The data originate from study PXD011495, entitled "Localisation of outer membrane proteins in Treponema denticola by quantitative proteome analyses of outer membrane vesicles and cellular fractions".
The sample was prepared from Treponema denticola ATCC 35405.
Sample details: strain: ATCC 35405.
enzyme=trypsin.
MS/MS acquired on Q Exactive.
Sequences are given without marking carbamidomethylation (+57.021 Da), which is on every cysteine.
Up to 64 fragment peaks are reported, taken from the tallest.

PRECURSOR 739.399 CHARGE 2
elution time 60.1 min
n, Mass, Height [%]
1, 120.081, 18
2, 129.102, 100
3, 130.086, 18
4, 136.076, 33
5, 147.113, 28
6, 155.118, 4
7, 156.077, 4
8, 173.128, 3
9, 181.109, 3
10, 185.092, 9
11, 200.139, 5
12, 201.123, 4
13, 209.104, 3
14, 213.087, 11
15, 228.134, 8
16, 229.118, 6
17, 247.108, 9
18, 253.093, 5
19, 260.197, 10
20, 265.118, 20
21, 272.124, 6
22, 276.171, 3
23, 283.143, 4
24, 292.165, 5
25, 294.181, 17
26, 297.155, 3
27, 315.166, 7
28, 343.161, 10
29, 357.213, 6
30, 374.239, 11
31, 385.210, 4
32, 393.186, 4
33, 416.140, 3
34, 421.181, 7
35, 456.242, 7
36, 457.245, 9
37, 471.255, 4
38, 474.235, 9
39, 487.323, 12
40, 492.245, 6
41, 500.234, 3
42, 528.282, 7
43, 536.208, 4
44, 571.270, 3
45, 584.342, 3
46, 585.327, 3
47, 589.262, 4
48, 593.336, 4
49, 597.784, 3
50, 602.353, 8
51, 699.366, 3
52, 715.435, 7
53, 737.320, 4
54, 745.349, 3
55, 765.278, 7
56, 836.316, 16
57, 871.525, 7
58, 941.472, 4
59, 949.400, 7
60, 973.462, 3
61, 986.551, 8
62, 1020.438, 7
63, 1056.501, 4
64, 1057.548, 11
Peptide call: EYKADGVIDLNLK, 99%
Modified residues: none; Theoretical neutral mass: 1476.7824 Da; Matched intensity: 58%; Bond coverage: 8 of 12; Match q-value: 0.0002; Order not fixed by the main ion series: E1-A4, G6-V7
What each peak is: 129.102 is y1-H2O, 136.076 is immonium Y, 147.113 is y1, 265.118 is a2, 130.086 is y1-NH3, 487.323 is y4, 374.239 is y3, 343.161 is internal-DLN, 260.197 is y2, 474.235 is b4-H2O, 602.353 is y5, 986.551 is y9, 456.242 is internal-IDLN, 871.525 is y8, 315.166 is internal-KAD, 715.435 is y6, 357.213 is y3-NH3, 272.124 is internal-DGV, 492.245 is b4, 589.262 is b5-H2O, 385.210 is internal-DGVI, 745.349 is b7-H2O, 584.342 is y5-H2O, 585.327 is y5-NH3, 973.462 is b9-H2O